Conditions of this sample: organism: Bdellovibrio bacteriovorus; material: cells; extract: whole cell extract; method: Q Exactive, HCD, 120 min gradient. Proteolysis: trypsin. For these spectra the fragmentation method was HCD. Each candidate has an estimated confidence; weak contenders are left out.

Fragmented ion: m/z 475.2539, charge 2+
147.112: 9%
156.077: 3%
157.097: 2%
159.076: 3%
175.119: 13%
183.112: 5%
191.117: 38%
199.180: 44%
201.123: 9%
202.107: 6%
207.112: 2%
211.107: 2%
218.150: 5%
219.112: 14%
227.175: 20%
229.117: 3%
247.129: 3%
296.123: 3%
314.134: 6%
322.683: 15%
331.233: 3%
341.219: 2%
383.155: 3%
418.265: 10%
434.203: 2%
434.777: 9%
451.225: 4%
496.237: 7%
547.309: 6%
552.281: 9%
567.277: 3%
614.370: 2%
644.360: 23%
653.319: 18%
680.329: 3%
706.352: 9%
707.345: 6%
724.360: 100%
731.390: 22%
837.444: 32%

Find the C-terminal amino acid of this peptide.
Lysine [K].

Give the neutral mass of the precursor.
The value is 948.493 Da, the product of (m/z − 1.00728) and 2.

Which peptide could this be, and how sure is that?
AFSPESLAK
P(correct): 0.99
Next best: none close

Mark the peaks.
- 147.112: y1
- 218.150: y2
- 331.233: y3
- 418.265: y4
- 547.309: y5
- 644.360: y6
- 322.683: y6++
- 731.390: y7
- 219.112: b2
- 201.123: y2-NH3
- 191.117: a2
- 296.123: int(SPE-H2O)
- 314.134: int(SPE)

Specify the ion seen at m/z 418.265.
You are looking at y4 at m/z 418.265, which corresponds to the last 4 residues (SLAK), charge 1+.

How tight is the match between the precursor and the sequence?
Against the calculated m/z of 475.2531, the error is +1.7 ppm.

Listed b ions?
b2.

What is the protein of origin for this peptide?
Restriction endonuclease type I HsdR N-terminal domain-containing protein (Bd2673, Q6MJU5, Bdellovibrio bacteriovorus), residues 190 to 198.